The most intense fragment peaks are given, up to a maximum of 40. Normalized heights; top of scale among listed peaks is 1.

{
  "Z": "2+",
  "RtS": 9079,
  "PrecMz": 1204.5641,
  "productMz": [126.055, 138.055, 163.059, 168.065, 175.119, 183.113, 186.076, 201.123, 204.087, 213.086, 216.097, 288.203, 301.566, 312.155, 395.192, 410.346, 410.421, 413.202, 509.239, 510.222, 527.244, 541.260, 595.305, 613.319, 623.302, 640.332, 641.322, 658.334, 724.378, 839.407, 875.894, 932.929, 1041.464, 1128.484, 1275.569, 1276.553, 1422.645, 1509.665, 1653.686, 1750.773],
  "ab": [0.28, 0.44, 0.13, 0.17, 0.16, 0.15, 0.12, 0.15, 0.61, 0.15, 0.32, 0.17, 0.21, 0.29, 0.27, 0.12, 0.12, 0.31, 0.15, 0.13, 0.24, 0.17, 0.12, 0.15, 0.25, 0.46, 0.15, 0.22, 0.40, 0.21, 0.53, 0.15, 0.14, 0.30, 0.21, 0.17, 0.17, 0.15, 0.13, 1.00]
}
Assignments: y1 at 175.12, y2 at 288.20, y6 at 724.38, y7 at 839.41, y9 at 1041.46, y10 at 1128.48, y11 at 1275.57, y12 at 1422.65, y13 at 1509.67, y16 at 1750.77, y16++ at 875.89, b6 at 658.33, b2-H2O at 213.09, b3-H2O at 312.16, b4-H2O at 413.20, b5-H2O at 527.24, b6-H2O at 640.33, b6-NH3 at 641.32, internal-TV-H2O at 183.11, internal-TV at 201.12, internal-TN at 216.10
Candidate peptides:
* ETVTNLPGSSFFSSDDSFAMIR [fairly confident, 90%]
Chemical formula: C105H158N26O37S | Calculated monoisotopic mass: 2407.1002 Da | Mass error: +5.6 ppm | Bond coverage: 10 of 21 | Protein: Uncharacterized protein (DPMN_089938, A0A9D4KX91) | Location: 134-155 | Precursor neutral mass: 2407.114 Da | Order not shown by the fragments: E1-L6, P7-S9, S14-D15, S17-M20

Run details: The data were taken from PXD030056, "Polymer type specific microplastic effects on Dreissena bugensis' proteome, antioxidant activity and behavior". The sample comes from Dreissena rostriformis bugensis. Conditions of this sample: material: digestive gland. Enzymatic digestion was performed using trypsin. Instrument | Q Exactive HF-X.